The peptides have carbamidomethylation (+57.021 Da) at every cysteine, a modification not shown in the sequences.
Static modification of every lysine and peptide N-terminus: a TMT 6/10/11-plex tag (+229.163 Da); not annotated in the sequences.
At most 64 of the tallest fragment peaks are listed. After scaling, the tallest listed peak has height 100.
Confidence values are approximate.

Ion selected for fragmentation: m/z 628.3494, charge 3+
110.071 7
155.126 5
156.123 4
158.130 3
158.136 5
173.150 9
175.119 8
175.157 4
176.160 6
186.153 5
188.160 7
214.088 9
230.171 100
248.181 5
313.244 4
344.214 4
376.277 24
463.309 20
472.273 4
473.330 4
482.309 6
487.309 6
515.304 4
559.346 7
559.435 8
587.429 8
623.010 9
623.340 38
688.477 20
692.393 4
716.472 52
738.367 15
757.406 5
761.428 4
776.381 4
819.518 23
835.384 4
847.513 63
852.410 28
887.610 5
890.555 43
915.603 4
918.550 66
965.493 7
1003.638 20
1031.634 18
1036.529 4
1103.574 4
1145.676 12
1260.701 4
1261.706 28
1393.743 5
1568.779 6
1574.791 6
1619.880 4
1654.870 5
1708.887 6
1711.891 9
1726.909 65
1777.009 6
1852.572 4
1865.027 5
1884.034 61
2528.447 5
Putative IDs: {"KEMAINDCSK": "99%"}
Formula: C71[13C]12H142N17[15N]3O24S2 | Monoisotopic mass: 1882.0261 Da | Mass error: +0.1 ppm | Explained intensity: 61% | Precursor neutral mass: 1882.026 Da | Stretches of unproven order: none
Annotated peaks:
  230.17 whole tag
  376.28 y1
  463.31 y2
  559.44 a1
  587.43 b1
  623.34 y3
  688.48 a2
  716.47 b2
  738.37 y4
  819.52 a3
  835.38 y5-NH3
  847.51 b3
  852.41 y5
  890.56 a4
  918.55 b4
  965.49 y6
  1003.64 a5
  1031.63 b5
  1036.53 y7
  1145.68 b6
  1260.70 b7

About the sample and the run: Source species: Homo sapiens. Experimental condition: strain: iPSC line with NKX2-1 GFP and SFTPC tdTomato reporters; material: iPSC-derived alveolar epithelial type 2 cells; genotype: doxycycline-inducible KRAS G12D in AAVS1; extract: whole proteome; tmt mix: doxycycline vs vehicle. Proteolytic enzyme: trypsin. The spectra were recorded on Q Exactive HF-X. Processing: isotope clusters collapsed and converted to charge 1; other peaks left as measured.